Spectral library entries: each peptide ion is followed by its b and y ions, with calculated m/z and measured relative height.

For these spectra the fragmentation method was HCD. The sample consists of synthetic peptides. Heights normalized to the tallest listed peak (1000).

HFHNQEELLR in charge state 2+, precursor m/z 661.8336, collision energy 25
1) 175.119; 84 [y1]
2) 285.135; 886 [b2]
3) 288.203; 23 [y2]
4) 401.287; 51 [y3]
5) 422.194; 62 [b3]
6) 461.694; 9 [b7^2]
7) 518.236; 28 [b8^2]
8) 519.770; 401 [y8^2]
9) 530.330; 48 [y4]
10) 536.236; 37 [b4]
11) 574.778; 9 [b9^2]
12) 593.304; 596 [y9^2]
13) 659.372; 44 [y5]
14) 664.295; 26 [b5]
15) 787.431; 71 [y6]
16) 793.338; 32 [b6]
17) 901.474; 299 [y7]
18) 922.380; 40 [b7]
19) 1035.464; 23 [b8]
20) 1038.533; 1000 [y8]
21) 1148.548; 48 [b9]
22) 1185.601; 131 [y9]

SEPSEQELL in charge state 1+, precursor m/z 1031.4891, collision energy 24
1) 314.135; 38 [b3]
2) 502.287; 93 [y4]
3) 530.209; 22 [b5]
4) 631.330; 26 [y5]
5) 658.268; 133 [b6]
6) 787.310; 381 [b7]
7) 815.415; 1000 [y7]
8) 900.395; 613 [b8]

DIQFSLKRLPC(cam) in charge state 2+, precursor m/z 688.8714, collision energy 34
1) 179.048; 180 [y1]
2) 229.118; 579 [b2]
3) 276.101; 1000 [y2]
4) 337.194; 20 [y5^2]
5) 357.177; 648 [b3]
6) 389.185; 105 [y3]
7) 393.736; 40 [y6^2]
8) 437.252; 136 [y7^2]
9) 494.782; 54 [b8^2]
10) 504.245; 85 [b4]
11) 510.787; 266 [y8^2]
12) 545.286; 310 [y4]
13) 551.324; 20 [b9^2]
14) 574.816; 291 [y9^2]
15) 591.277; 29 [b5]
16) 599.851; 15 [b10^2]
17) 631.358; 117 [y10^2]
18) 673.381; 288 [y5]
19) 704.361; 3 [b6]
20) 786.465; 185 [y6]
21) 873.497; 572 [y7]
22) 988.557; 81 [b8]
23) 1020.566; 555 [y8]
24) 1101.641; 70 [b9]
25) 1148.625; 179 [y9]

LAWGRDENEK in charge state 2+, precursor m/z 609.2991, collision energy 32
1) 147.113; 598 [y1]
2) 185.128; 382 [b2]
3) 276.155; 154 [y2]
4) 371.208; 28 [b3]
5) 390.198; 115 [y3]
6) 428.229; 19 [b4]
7) 471.725; 13 [b8^2]
8) 517.239; 1000 [y8^2]
9) 519.241; 206 [y4]
10) 536.246; 34 [b9^2]
11) 552.757; 819 [y9^2]
12) 584.330; 64 [b5]
13) 634.268; 48 [y5]
14) 699.357; 279 [b6]
15) 790.369; 35 [y6]
16) 828.400; 207 [b7]
17) 847.390; 495 [y7]
18) 942.443; 455 [b8]
19) 1033.470; 831 [y8]
20) 1071.485; 564 [b9]
21) 1104.507; 323 [y9]

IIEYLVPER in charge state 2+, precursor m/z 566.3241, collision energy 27
1) 175.119; 52 [y1]
2) 227.175; 429 [b2]
3) 304.162; 8 [y2]
4) 356.218; 192 [b3]
5) 388.719; 5 [y6^2]
6) 401.214; 412 [y3]
7) 453.240; 9 [y7^2]
8) 500.283; 309 [y4]
9) 509.782; 17 [y8^2]
10) 519.281; 112 [b4]
11) 613.367; 307 [y5]
12) 632.365; 35 [b5]
13) 731.434; 15 [b6]
14) 776.430; 437 [y6]
15) 905.473; 1000 [y7]
16) 1018.557; 73 [y8]

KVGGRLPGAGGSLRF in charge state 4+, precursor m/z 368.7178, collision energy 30
1) 166.086; 191 [y1]
2) 218.139; 30 [y3^2]
3) 228.171; 92 [b2]
4) 249.661; 22 [b5^2]
5) 261.655; 147 [y4^2]
6) 290.166; 48 [y5^2]
7) 306.203; 162 [b6^2]
8) 317.523; 26 [b11^3]
9) 322.187; 496 [y2]
10) 383.240; 1000 [b8^2]
11) 418.759; 413 [b9^2]
12) 435.271; 702 [y3]
13) 447.269; 238 [b10^2]
14) 475.780; 304 [b11^2]
15) 498.315; 43 [b5]
16) 519.296; 35 [b12^2]
17) 522.303; 426 [y4]
18) 579.325; 278 [y5]
19) 611.399; 14 [b6]
20) 622.847; 21 [y13^2]
21) 636.346; 271 [y6]

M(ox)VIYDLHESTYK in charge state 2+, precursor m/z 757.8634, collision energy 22
1) 147.113; 79 [y1]
2) 247.111; 597 [b2]
3) 310.176; 71 [y2]
4) 360.195; 771 [b3]
5) 411.224; 62 [y3]
6) 498.256; 129 [y4]
7) 523.258; 95 [b4]
8) 578.269; 61 [y9^2]
9) 627.298; 142 [y5]
10) 634.812; 385 [y10^2]
11) 638.285; 98 [b5]
12) 684.346; 31 [y11^2]
13) 751.370; 79 [b6]
14) 764.357; 226 [y6]
15) 877.441; 192 [y7]
16) 888.428; 91 [b7]
17) 992.468; 347 [y8]
18) 1017.471; 93 [b8]
19) 1104.503; 31 [b9]
20) 1155.532; 1000 [y9]
21) 1205.551; 46 [b10]
22) 1268.616; 658 [y10]
23) 1367.684; 19 [y11]
24) 1368.614; 55 [b11]

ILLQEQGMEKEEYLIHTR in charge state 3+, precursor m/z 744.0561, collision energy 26
1) 175.119; 169 [y1]
2) 227.175; 450 [b2]
3) 340.259; 63 [b3]
4) 401.732; 60 [y6^2]
5) 413.226; 93 [y3]
6) 585.813; 54 [b10^2]
7) 753.375; 83 [y12^2]
8) 802.457; 72 [y6]
9) 817.404; 129 [y13^2]
10) 881.925; 333 [y14^2]
11) 945.954; 550 [y15^2]
12) 1002.496; 1000 [y16^2]
13) 1059.038; 257 [y17^2]
14) 1060.542; 72 [y8]

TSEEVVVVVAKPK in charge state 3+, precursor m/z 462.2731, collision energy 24
1) 147.113; 15 [y1]
2) 189.087; 401 [b2]
3) 222.152; 10 [y4^2]
4) 244.166; 248 [y2]
5) 271.687; 190 [y5^2]
6) 318.130; 32 [b3]
7) 321.221; 282 [y6^2]
8) 370.755; 159 [y7^2]
9) 372.261; 120 [y3]
10) 420.289; 95 [y8^2]
11) 443.298; 567 [y4]
12) 447.172; 122 [b4]
13) 469.823; 123 [y9^2]
14) 534.345; 263 [y10^2]
15) 542.366; 1000 [y5]
16) 546.241; 341 [b5]
17) 598.866; 856 [y11^2]
18) 641.434; 776 [y6]
19) 642.382; 656 [y12^2]
20) 645.309; 476 [b6]
21) 740.503; 329 [y7]
22) 744.377; 233 [b7]
23) 839.571; 111 [y8]
24) 843.446; 52 [b8]
25) 938.640; 35 [y9]
26) 942.514; 2 [b9]
27) 1067.682; 12 [y10]

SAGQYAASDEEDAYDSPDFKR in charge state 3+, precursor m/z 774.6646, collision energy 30
1) 159.076; 940 [b2]
2) 175.119; 358 [y1]
3) 216.098; 240 [b3]
4) 303.214; 99 [y2]
5) 331.685; 102 [y5^2]
6) 344.156; 507 [b4]
7) 375.201; 94 [y6^2]
8) 432.714; 43 [y7^2]
9) 450.282; 344 [y3]
10) 507.220; 219 [b5]
11) 514.246; 76 [y8^2]
12) 549.764; 103 [y9^2]
13) 565.309; 56 [y4]
14) 578.257; 115 [b6]
15) 607.278; 82 [y10^2]
16) 649.294; 36 [b7]
17) 662.362; 579 [y5]
18) 671.799; 55 [y11^2]
19) 736.320; 227 [y12^2]
20) 736.326; 227 [b8]
21) 749.394; 1000 [y6]
22) 793.834; 212 [y13^2]
23) 837.350; 718 [y14^2]
24) 864.421; 804 [y7]
25) 872.868; 904 [y15^2]
26) 908.387; 1000 [y16^2]
27) 989.919; 854 [y17^2]
28) 1027.484; 511 [y8]
29) 1082.459; 147 [y19^2]
30) 1098.521; 346 [y9]
31) 1213.548; 291 [y10]
32) 1342.591; 164 [y11]
33) 1471.634; 100 [y12]
34) 1586.661; 66 [y13]
35) 1673.693; 75 [y14]

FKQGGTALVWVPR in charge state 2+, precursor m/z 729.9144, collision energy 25
1) 175.119; 30 [y1]
2) 272.172; 361 [y2]
3) 276.171; 748 [b2]
4) 371.240; 190 [y3]
5) 404.229; 370 [b3]
6) 461.251; 46 [b4]
7) 518.272; 38 [b5]
8) 557.319; 296 [y4]
9) 592.333; 129 [y11^2]
10) 619.320; 73 [b6]
11) 656.380; 520 [y12^2]
12) 656.388; 520 [y5]
13) 690.357; 72 [b7]
14) 769.472; 158 [y6]
15) 803.441; 96 [b8]
16) 840.509; 166 [y7]
17) 902.509; 148 [b9]
18) 941.557; 96 [y8]
19) 998.578; 144 [y9]
20) 1055.600; 707 [y10]
21) 1088.589; 101 [b10]
22) 1183.658; 1000 [y11]
23) 1187.657; 164 [b11]
24) 1284.710; 11 [b12]

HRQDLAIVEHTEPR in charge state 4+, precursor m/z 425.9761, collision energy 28
1) 147.587; 29 [b2^2]
2) 175.119; 73 [y1]
3) 211.617; 41 [b3^2]
4) 269.130; 1000 [b4^2]
5) 272.172; 580 [y2]
6) 294.167; 28 [b2]
7) 320.164; 168 [y5^2]
8) 325.672; 234 [b5^2]
9) 327.510; 10 [y8^3]
10) 354.861; 37 [b9^3]
11) 361.191; 405 [b6^2]
12) 384.685; 42 [y6^2]
13) 400.548; 186 [b10^3]
14) 401.214; 138 [y3]
15) 417.733; 395 [b7^2]
16) 422.226; 102 [b3]
17) 434.220; 197 [y7^2]
18) 434.230; 197 [b11^3]
19) 467.267; 178 [b8^2]
20) 477.244; 84 [b12^3]
21) 490.762; 131 [y8^2]
22) 502.262; 441 [y4]
23) 521.946; 50 [y13^3]
24) 526.280; 133 [y9^2]
25) 531.788; 198 [b9^2]
26) 537.253; 98 [b4]
27) 582.822; 71 [y10^2]
28) 600.318; 28 [b10^2]
29) 639.321; 139 [y5]
30) 640.336; 43 [y11^2]
31) 650.337; 78 [b5]
32) 704.365; 29 [y12^2]
33) 721.374; 178 [b6]
34) 768.363; 106 [y6]
35) 834.458; 78 [b7]
36) 867.432; 62 [y7]
37) 933.526; 16 [b8]
38) 980.516; 14 [y8]
39) 1062.569; 11 [b9]